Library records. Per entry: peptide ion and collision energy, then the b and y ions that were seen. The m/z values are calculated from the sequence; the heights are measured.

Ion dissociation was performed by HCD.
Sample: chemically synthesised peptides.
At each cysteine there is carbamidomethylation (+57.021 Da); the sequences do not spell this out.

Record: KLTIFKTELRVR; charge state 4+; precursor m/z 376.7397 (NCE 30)
(175.119, 16) [y1]
(242.186, 3) [b2]
(272.190, 48) [y4²⁺]
(274.187, 5) [y2]
(301.191, 2) [y7³⁺]
(336.711, 8) [y5²⁺]
(343.234, 9) [b3]
(350.214, 7) [y8³⁺]
(387.235, 100) [y6²⁺]
(387.908, 7) [y9³⁺]
(421.591, 14) [y10³⁺]
(451.283, 85) [y7²⁺]
(456.318, 4) [b4]
(459.286, 11) [y11³⁺]
(524.817, 92) [y8²⁺]
(543.373, 4) [y4]
(581.359, 37) [y9²⁺]
(603.386, 1) [b5]
(631.883, 27) [y10²⁺]
(672.415, 2) [y5]
(773.463, 4) [y6]

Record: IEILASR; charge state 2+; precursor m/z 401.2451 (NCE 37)
(175.119, 41) [y1]
(243.134, 64) [b2]
(262.151, 11) [y2]
(333.188, 37) [y3]
(356.218, 7) [b3]
(446.272, 70) [y4]
(559.356, 100) [y5]
(688.399, 54) [y6]

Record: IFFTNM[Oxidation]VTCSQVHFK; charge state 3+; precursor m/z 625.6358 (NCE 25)
(147.113, 3) [y1]
(261.160, 36) [b2]
(294.181, 8) [y2]
(408.228, 2) [b3]
(431.240, 8) [y3]
(453.219, 1) [y7²⁺]
(503.742, 2) [y8²⁺]
(509.276, 1) [b4]
(530.309, 4) [y4]
(553.277, 2) [y9²⁺]
(626.794, 4) [y10²⁺]
(658.367, 2) [y5]
(683.816, 14) [y11²⁺]
(734.340, 25) [y12²⁺]
(745.399, 7) [y6]
(770.354, 2) [b6]
(807.874, 100) [y13²⁺]
(881.408, 34) [y14²⁺]
(905.430, 9) [y7]
(1006.477, 16) [y8]
(1105.546, 4) [y9]
(1252.581, 1) [y10]

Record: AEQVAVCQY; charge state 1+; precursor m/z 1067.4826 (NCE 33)
(182.081, 3) [y1]
(201.087, 26) [b2]
(310.140, 18) [y2]
(329.146, 100) [b3]
(428.214, 48) [b4]
(470.170, 27) [y3]
(499.251, 50) [b5]
(569.239, 3) [y4]
(598.320, 12) [b6]
(758.350, 2) [b7]

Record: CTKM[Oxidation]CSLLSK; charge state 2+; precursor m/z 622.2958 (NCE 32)
(147.113, 34) [y1]
(234.145, 100) [y2]
(262.086, 21) [b2]
(347.229, 21) [y3]
(392.643, 6) [b6²⁺]
(449.185, 9) [b7²⁺]
(491.757, 9) [y8²⁺]
(537.216, 9) [b4]
(542.280, 13) [y9²⁺]
(547.345, 9) [y5]
(549.243, 9) [b9²⁺]
(707.376, 13) [y6]
(784.279, 9) [b6]
(854.411, 28) [y7]
(897.363, 11) [b7]
(982.506, 13) [y8]

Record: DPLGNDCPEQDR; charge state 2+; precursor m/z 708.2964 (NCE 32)
(175.119, 23) [y1]
(213.087, 33) [b2]
(290.146, 12) [y2]
(326.171, 15) [b3]
(383.193, 9) [b4]
(418.204, 8) [y3]
(497.235, 6) [b5]
(545.715, 2) [y9²⁺]
(547.247, 3) [y4]
(602.257, 3) [y10²⁺]
(612.262, 5) [b6]
(644.300, 45) [y5]
(650.783, 11) [y11²⁺]
(772.293, 3) [b7]
(804.331, 39) [y6]
(919.357, 21) [y7]
(1033.400, 25) [y8]
(1090.422, 100) [y9]
(1203.506, 20) [y10]

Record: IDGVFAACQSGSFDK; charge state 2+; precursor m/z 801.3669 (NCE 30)
(147.113, 7) [y1]
(229.118, 22) [b2]
(262.140, 7) [y2]
(286.140, 65) [b3]
(385.208, 15) [b4]
(409.208, 7) [y3]
(496.240, 8) [y4]
(500.214, 1) [y9²⁺]
(532.277, 2) [b5]
(553.262, 17) [y5]
(603.314, 4) [b6]
(609.266, 10) [y11²⁺]
(640.294, 24) [y6]
(768.352, 12) [y7]
(928.383, 46) [y8]
(999.420, 74) [y9]
(1070.457, 73) [y10]
(1217.526, 100) [y11]
(1316.594, 3) [y12]
(1373.615, 10) [y13]
(1488.642, 6) [y14]

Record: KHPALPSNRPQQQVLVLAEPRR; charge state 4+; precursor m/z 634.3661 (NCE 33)
(175.119, 21) [y1]
(214.640, 14) [y3²⁺]
(266.161, 22) [b2]
(371.222, 3) [y6²⁺]
(420.756, 1) [y7²⁺]
(428.273, 8) [y3]
(477.298, 1) [y8²⁺]
(557.315, 1) [y4]
(628.353, 6) [y5]
(663.376, 23) [y17³⁺]
(701.071, 10) [y18³⁺]
(724.750, 8) [y19³⁺]
(741.437, 5) [y6]
(757.101, 100) [y20³⁺]
(767.447, 4) [y13²⁺]
(840.505, 4) [y7]
(953.589, 1) [y8]
(994.561, 18) [y17²⁺]
(1051.103, 3) [y18²⁺]
(1086.622, 3) [y19²⁺]

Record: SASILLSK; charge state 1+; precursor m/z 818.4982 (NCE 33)
(147.113, 16) [y1]
(234.145, 55) [y2]
(347.229, 100) [y3]
(472.277, 29) [b5]
(585.361, 13) [b6]
(672.393, 4) [b7]

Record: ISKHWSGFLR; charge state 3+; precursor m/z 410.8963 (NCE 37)
(175.119, 35) [y1]
(201.123, 2) [b2]
(288.203, 8) [y2]
(435.271, 4) [y3]
(451.735, 31) [y7²⁺]
(492.293, 24) [y4]
(559.299, 3) [y9²⁺]
(579.325, 88) [y5]
(765.404, 100) [y6]
(902.463, 21) [y7]